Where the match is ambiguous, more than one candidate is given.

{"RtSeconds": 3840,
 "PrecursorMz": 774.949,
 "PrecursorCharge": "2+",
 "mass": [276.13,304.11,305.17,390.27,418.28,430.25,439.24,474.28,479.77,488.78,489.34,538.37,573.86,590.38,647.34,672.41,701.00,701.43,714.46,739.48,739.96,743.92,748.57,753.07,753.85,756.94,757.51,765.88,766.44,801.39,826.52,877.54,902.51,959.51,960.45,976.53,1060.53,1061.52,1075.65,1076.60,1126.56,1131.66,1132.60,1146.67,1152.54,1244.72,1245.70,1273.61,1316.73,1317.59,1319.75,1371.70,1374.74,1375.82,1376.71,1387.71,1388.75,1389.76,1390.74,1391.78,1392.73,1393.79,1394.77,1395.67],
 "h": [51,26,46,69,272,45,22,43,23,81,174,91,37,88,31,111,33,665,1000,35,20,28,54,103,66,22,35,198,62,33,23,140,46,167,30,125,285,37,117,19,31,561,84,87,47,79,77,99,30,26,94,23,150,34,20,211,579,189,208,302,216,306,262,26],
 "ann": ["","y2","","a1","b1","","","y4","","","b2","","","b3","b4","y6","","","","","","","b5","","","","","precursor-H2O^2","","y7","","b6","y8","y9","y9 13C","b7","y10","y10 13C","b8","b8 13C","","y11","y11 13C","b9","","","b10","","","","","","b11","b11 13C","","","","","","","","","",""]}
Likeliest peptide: (+304.21)-LATGTEVVAVER [0.99]
Chemical formula: C61[13C]7H118N16[15N]2O22; Backbone bonds with an ion: 11 of 11; Source protein: Putative transcriptional regulator of N-Acetylglucosamine utilization, GntR family (KY5_0695c, A0A291Q2G1); Measured neutral mass: 1547.883 Da

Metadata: The sample was taken from Streptomyces formicae. Recorded for this sample: material: whole-cell biomass; medium: SFM agar; time: 5 days growth. The proteins were cleaved with trypsin. Mass spectrometer: Orbitrap Eclipse. Fragmentation method: CID. Fragments were measured at unit resolution, so match them within 0.5 m/z.